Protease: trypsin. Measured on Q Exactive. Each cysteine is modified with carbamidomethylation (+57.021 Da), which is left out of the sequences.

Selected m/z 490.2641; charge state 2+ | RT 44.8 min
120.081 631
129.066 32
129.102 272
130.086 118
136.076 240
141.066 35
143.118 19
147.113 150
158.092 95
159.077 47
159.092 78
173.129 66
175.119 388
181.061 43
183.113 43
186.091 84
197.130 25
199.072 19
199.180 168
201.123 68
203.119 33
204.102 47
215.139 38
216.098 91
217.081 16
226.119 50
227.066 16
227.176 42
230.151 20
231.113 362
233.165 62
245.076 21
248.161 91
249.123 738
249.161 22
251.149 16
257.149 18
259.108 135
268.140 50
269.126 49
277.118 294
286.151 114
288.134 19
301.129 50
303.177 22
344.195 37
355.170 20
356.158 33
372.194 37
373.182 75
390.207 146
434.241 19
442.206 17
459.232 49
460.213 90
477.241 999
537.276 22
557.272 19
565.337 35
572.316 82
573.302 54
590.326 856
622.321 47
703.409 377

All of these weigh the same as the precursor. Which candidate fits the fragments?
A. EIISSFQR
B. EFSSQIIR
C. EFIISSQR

Answer C: EFIISSQR.

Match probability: 0.99
Annotation: 120.081 -> imm F, 158.092 -> y1-NH3, 173.129 -> internal-IS-CO, 175.119 -> y1, 183.113 -> internal-IS-H2O, 199.180 -> internal-II-CO, 201.123 -> internal-IS, 216.098 -> internal-SQ, 227.176 -> internal-II, 249.123 -> a2, 259.108 -> b2-H2O, 277.118 -> b2, 286.151 -> y2-NH3, 303.177 -> y2, 372.194 -> b3-H2O, 373.182 -> y3-NH3, 390.207 -> b3, 459.232 -> y4-H2O, 460.213 -> y4-NH3, 477.241 -> y4, 573.302 -> y5-NH3, 703.409 -> y6